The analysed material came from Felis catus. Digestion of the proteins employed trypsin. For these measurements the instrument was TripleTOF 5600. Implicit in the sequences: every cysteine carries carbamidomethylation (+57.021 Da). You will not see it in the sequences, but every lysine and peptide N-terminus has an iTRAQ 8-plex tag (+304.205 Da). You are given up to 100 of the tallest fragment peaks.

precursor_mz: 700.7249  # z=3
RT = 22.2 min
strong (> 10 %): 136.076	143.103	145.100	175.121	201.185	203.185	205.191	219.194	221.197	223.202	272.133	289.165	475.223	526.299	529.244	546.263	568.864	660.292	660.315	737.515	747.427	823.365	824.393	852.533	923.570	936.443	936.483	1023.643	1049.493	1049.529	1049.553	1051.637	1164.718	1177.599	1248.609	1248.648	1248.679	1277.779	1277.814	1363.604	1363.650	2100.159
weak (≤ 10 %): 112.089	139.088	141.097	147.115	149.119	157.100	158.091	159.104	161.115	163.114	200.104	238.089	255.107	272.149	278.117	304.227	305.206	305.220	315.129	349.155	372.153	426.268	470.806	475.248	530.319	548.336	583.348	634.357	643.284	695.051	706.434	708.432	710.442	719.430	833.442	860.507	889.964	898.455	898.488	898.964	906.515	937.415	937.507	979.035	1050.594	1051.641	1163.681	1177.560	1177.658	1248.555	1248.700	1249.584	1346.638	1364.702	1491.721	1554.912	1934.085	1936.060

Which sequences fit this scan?
KDAQILYNAGENR
ID confidence: 99%

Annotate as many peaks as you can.
136.076	Imm-Y
158.091	y1-NH3
175.121	y1
200.104	int(AQ)
272.133	y2-NH3
289.165	y2
315.129	int(DAQ)
372.153	int(NAGE)
426.268	int(AQIL)
475.223	y4
529.244	y5-NH3
546.263	y5
643.284	y6-NH3
660.315	y6
695.051	prec-NH3+++
737.515	b1
823.365	y7
852.533	b2
906.515	b11++
923.570	b3
936.443	y8
1023.643	a4
1049.529	y9
1050.594	prec++
1051.637	b4
1164.718	b5
1177.599	y10
1248.648	y11
1277.814	b6
1346.638	y12-NH3
1363.650	y12
1554.912	b8
2100.159	prec